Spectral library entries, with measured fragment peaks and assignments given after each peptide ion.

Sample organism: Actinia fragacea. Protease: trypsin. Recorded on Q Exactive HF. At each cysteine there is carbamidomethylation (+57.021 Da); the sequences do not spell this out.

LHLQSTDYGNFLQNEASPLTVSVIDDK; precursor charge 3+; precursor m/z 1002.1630
120.081 50 Imm-F
136.075 13 Imm-Y
159.076 10 AS internal
175.119 15
187.071 32
244.092 13 NE internal
245.076 67
251.150 24 b2
262.139 15 y2
277.117 9
290.145 11
291.165 18
316.113 91
344.144 51 IDD internal
348.155 10
364.232 14 b3
377.165 19 y3
435.186 11
463.181 61
490.250 21 y4
492.291 10 b4
534.252 11
535.286 100 y10-NH3^2
562.249 29
566.293 10
636.333 41
638.798 25 b11^2
676.348 42 y6
732.314 9
765.377 19
775.417 18 y7
783.342 70
795.396 18 b7
836.412 38
876.466 21 y8
879.385 10
880.914 11 b15^2
882.412 25
947.444 11
958.458 13 b8
964.470 31
1010.467 22
1035.506 63
1086.600 81 y10
1106.544 65
1129.523 39 b10
1139.513 33
1173.632 52 y11
1244.670 49 y12
1253.612 38
1276.592 37 b11
1302.573 26
1354.659 27
1373.719 12 y13
1389.677 26 b12
1431.610 12
1432.611 13
1441.691 67
1487.752 16 y14
1517.733 12 b13
1540.760 18
1546.643 22
1547.646 24
1598.789 10 y15-NH3
ID confidence: 90%

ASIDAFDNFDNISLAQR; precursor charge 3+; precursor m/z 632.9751
120.081 35 Imm-F
131.081 4 a2
159.076 9 b2
173.128 8 SI-CO internal
175.118 12 y1
185.055 2
187.071 4 DA internal
191.117 2
200.102 2 AQ internal
200.139 4
201.123 6 SI internal
229.118 4 ID internal
230.076 9 DN internal
234.123 2 NF-CO internal
254.149 6 b3-H2O
262.118 2 NF internal
263.102 5 FD internal
272.160 2 b3
286.150 4 y2-NH3
300.154 3 IDA internal
303.176 6 y2
316.149 4 SID internal
327.129 5
332.123 2
334.138 3 DAF internal
340.160 2
357.187 4 y3-NH3
369.176 4 b4-H2O
374.213 25 y3
377.144 7 FDN internal
387.186 7 b4
403.160 3
413.201 2
440.212 5 b5-H2O
449.166 2 DAFD internal
458.222 4 b5
474.197 3
475.144 2
487.297 23 y4
492.170 2 DNFD internal
516.244 2
557.300 3 y5-NH3
574.328 100 y5
587.280 3 b6-H2O
605.290 2 b6
639.238 2
687.412 13 y6
697.398 2
710.274 3
720.318 3 b7
751.352 6
784.427 4 y7-NH3
801.454 16 y7
834.359 2 b8
899.454 5 y8-NH3
916.481 14 y8
981.424 2 b9
1052.429 2
1063.550 3 y9
1096.455 2 b10
1177.590 2 y10
1193.473 2 b11-NH3
1210.491 2 b11
1292.622 2 y11
ID confidence: 99%

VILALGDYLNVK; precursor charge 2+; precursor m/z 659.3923
101.071 3
110.071 2
120.081 18
129.102 10 y1-H2O
130.065 3
130.086 3 y1-NH3
136.075 15 Imm-Y
143.117 3 LG-CO internal
147.112 9 y1
157.133 15 LA-CO internal
159.091 3
171.112 3 LG internal
185.128 20 LA internal
185.164 100 a2
186.123 3 NV-CO internal
199.180 6 IL-CO internal
213.159 93 b2
214.118 3 NV internal
227.175 6 IL internal
228.134 3 LN internal
239.175 3
246.180 5 y2
261.155 3
281.222 5
284.123 2
284.196 12
286.138 3 LGD internal
298.211 18 ILA internal
326.206 2
326.243 38 b3
336.118 8 GDY internal
343.196 7 y3-NH3
357.175 3 ALGD internal
360.223 21 y3
369.285 9 a4
391.196 4 YLN internal
397.279 22 b4
411.294 3 ILAL internal
421.206 3
449.201 6 LGDY internal
461.253 3 y8^2
473.306 9 y4
490.263 3 YLNV internal
520.237 4
563.242 4
633.320 4
636.369 23 y5
645.286 4
662.312 6
674.342 2
676.327 4
751.395 10 y6
758.369 3
775.398 4
808.417 69 y7
846.430 5
860.448 3
921.500 50 y8
959.514 3
973.472 3
992.537 52 y9
1003.462 3
1040.454 2
1105.621 51 y10
ID confidence: 99%

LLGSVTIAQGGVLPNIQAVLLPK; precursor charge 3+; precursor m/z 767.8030
120.081 6
129.102 10 y1-H2O
136.075 6
147.112 8 y1
184.108 6 PN-CO internal
199.180 29 a2
200.102 8 AQ internal
212.102 45 PN internal
214.118 6 GGV internal
226.154 9 y2-H2O
227.175 18 b2
244.165 75 y2
284.196 9 b3
297.190 6
299.170 5 QAV internal
325.186 24 LPN internal
327.165 6
353.217 5 b4-H2O
357.248 19 y3
395.227 5
412.253 9 IQAV internal
436.218 5
440.249 8
452.285 5 b5-H2O
453.244 18 PNIQ internal
470.332 14 y4
470.774 9
499.284 7
507.253 6
524.281 17 PNIQA internal
525.337 12
526.297 7
535.323 6
538.326 5 y10-NH3^2
546.840 58 y10^2
553.332 13 b6-H2O
569.400 8 y5
571.343 9 b6
603.382 12 y11^2
606.317 6
623.348 23 PNIQAV internal
640.438 18 y6
648.405 7
653.337 7
666.415 13 b7-H2O
684.426 10 b7
719.401 9
736.431 31
751.465 6 y7-NH3
832.489 10
849.516 30
881.578 15 y8
883.516 5 b9
965.537 5
979.552 13 b11-H2O
983.544 5
995.619 13 y9
997.560 19 b11
1075.648 5 y10-NH3
1078.620 12 b12-H2O
1092.673 100 y10
1096.630 13 b12
1205.757 11 y11
1418.869 5 y14
ID confidence: 99%

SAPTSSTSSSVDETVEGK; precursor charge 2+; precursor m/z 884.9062
109.954 11
122.908 12
129.102 17 y1-H2O
131.081 13 a2
151.338 11
161.067 11
161.520 12
171.112 30 PT-CO internal
175.119 23
175.417 12
184.261 13
199.106 31 PT internal
204.133 23 y2
206.132 11
210.383 55
210.396 23
211.094 13
218.449 14
225.311 12
268.128 29
289.979 12
295.008 15
303.792 12
315.165 14 y3-H2O
317.144 12
333.176 33 y3
373.167 14 PTSS internal
417.923 12
422.935 14
425.533 11
497.135 12
533.290 20 y5
623.038 14
757.344 20 y15^2
777.361 26 y7
788.361 27
796.866 19 y16-H2O^2
797.366 20 y16-NH3^2
805.870 100 y16^2
876.429 14 y8
961.305 14
963.454 34 y9
1050.495 31 y10
1128.794 17
1137.521 52 y11
1238.562 50 y12
1325.601 56 y13
1412.624 46 y14
1513.673 17 y15
1724.357 15
ID confidence: 99%